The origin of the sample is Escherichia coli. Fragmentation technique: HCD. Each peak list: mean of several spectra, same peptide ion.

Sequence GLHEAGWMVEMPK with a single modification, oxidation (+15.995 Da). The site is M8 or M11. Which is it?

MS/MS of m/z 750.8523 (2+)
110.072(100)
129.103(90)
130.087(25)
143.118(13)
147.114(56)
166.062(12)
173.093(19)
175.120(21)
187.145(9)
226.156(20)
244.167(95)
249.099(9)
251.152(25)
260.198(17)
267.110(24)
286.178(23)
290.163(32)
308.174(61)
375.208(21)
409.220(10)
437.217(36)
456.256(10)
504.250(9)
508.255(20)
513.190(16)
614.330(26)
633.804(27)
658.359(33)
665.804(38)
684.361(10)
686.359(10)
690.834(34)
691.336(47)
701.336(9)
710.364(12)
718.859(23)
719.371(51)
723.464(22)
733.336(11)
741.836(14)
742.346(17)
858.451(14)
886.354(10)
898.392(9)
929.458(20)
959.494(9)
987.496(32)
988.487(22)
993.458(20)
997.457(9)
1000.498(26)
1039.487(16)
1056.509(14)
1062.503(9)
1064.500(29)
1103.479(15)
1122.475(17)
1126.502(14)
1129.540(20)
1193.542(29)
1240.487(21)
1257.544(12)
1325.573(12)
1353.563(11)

The location is M8: GLHEAGWM[Oxidation]VEMPK. The assignment to M8 agrees with y3 at 375.208, b8 at 898.392 and b10 at 1126.502, while the assignment to M11 does not.

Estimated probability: 0.99
Annotation: immonium H 110.072 | y1-H2O 129.103 | y1-NH3 130.087 | a2 143.118 | y1 147.114 | y2-H2O 226.156 | y2 244.167 | int. HE-H2O 249.099 | int. LH 251.152 | int. HE 267.110 | b3-H2O 290.163 | b3 308.174 | y3 375.208 | a4 409.220 | b4 437.217 | y4 504.250 | b5 508.255 | y11-CH4SO 2+ 633.804 | y11 2+ 665.804 | y6-CH4SO 686.359 | precursor-CH4SO 2+ 718.859 | precursor-NH3 2+ 742.346 | b8 898.392 | y8-CH4SO 929.458 | y8 993.458 | b9 997.457 | y9-CH4SO 1000.498 | b10-CH4SO 1062.503 | y9 1064.500 | b10 1126.502 | y10-CH4SO 1129.540 | y10 1193.542 | b11 1257.544